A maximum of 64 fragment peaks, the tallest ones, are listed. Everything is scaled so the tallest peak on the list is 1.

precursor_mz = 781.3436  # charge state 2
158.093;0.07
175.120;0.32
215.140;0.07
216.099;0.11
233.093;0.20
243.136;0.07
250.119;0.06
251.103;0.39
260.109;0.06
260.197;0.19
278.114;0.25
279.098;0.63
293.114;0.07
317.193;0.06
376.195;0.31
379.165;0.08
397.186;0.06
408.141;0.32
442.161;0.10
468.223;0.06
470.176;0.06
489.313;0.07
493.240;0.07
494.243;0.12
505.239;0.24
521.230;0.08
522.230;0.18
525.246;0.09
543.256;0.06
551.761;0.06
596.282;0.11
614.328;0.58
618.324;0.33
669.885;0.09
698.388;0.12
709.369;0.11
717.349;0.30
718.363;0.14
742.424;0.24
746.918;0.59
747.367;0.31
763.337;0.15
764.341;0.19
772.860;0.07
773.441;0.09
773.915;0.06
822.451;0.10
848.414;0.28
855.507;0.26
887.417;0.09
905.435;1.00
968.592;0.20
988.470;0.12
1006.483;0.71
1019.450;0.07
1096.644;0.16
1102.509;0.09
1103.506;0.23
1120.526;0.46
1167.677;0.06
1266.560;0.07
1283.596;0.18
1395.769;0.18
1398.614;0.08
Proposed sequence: YDYNTGTELESNR
Confidence: 99%
Other possibilities: -
Formula: C65H96N18O27 | Monoisotopic mass: 1560.6692 Da | Precursor mass error: +2.2 ppm | Matched intensity: 54% | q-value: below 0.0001 | From protein: Serine-threonine kinase receptor-associated protein (A0A8R2M1Z2) | Location: 252-264 | Species: Bombyx mori | Neutral mass: 1560.673 Da
Labelled peaks: 175.120 y1; 376.195 y3; 505.239 y4; 618.324 y5; 747.367 y6; 848.414 y7; 905.435 y8; 1006.483 y9; 1120.526 y10; 1283.596 y11; 1398.614 y12; 279.098 b2; 442.161 b3; 158.093 y1-NH3; 887.417 y8-H2O; 988.470 y9-H2O; 1102.509 y10-H2O; 1103.506 y10-NH3; 551.761 y10-H2O++; 1266.560 y11-NH3; 251.103 a2; 215.140 int. EL-CO; 216.099 int. NT; 243.136 int. EL; 250.119 int. YN-CO; 278.114 int. YN; 379.165 int. YNT

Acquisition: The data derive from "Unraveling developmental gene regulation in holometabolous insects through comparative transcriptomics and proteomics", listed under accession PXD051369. Sample source (organism): Bombyx mori. Recorded for this sample: material: whole animal; time: pupa, day 3 post-pupation; stage: pupa. Peptides were generated by digestion with trypsin. Acquisition details: instrument Orbitrap Exploris 480, fragmentation HCD.